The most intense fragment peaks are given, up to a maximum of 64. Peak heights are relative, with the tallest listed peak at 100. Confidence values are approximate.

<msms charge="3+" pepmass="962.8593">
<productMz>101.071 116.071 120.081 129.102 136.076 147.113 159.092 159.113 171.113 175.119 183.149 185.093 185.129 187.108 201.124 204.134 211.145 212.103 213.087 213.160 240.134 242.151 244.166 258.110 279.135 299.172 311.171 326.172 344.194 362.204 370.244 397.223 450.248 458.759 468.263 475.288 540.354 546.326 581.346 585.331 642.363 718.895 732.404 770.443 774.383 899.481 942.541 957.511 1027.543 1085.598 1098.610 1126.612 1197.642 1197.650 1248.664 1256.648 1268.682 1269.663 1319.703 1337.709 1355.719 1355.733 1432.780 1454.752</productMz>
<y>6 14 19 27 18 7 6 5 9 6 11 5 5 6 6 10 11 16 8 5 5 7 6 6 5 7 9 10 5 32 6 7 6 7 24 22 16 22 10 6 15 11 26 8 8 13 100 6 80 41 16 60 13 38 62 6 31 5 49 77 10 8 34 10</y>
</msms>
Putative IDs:
- KGLAGLSE(me)EQVAASVIAYE(me)PIWAIGTGK | 0.80
- KGLAGLSEE(me)QVAASVIAYE(me)PIWAIGTGK | 0.05
From protein: Triosephosphate isomerase (tpiA, P27876) | Residues: 149-176 | Measured neutral mass: 2885.556 Da
Peak assignments, assuming the first:
101.071  imm Q
129.102  y(1)-H2O
136.076  imm Y
147.113  y(1)
159.092  imm W
171.113  int(GL)
183.149  int(PI-CO)
185.129  int(LA)
187.108  y(2)-NH3
201.124  int(LS)
204.134  y(2)
211.145  int(PI)
213.160  int(VI)
242.151  int(GLA)
258.110  int(EQ)
299.172  int(QVA)
344.194  y(4)-H2O
362.204  y(4)
370.244  b(4)
397.223  int(PIW)
450.248  b(9)^2
468.263  int(PIWA)
475.288  y(5)
540.354  b(6)
546.326  y(6)
581.346  int(PIWAI)
718.895  b(15)-H2O^2
732.404  y(7)
770.443  b(8)
899.481  b(9)
942.541  y(9)
1027.543  b(10)
1085.598  y(10)
1098.610  a(11)
1126.612  b(11)
1197.642  b(23)-H2O^2
1197.650  b(12)
1248.664  y(11)
1268.682  b(13)
1319.703  y(12)
1337.709  b(14)-H2O
1355.719  b(14)
1432.780  y(13)

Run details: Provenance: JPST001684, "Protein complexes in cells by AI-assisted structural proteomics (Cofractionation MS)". This sample is of Bacillus subtilis subsp. subtilis str. 168 origin. Sample details: strain: 168. Peptides were generated by digestion with trypsin. The mass spectrometer used for acquisition was Q Exactive.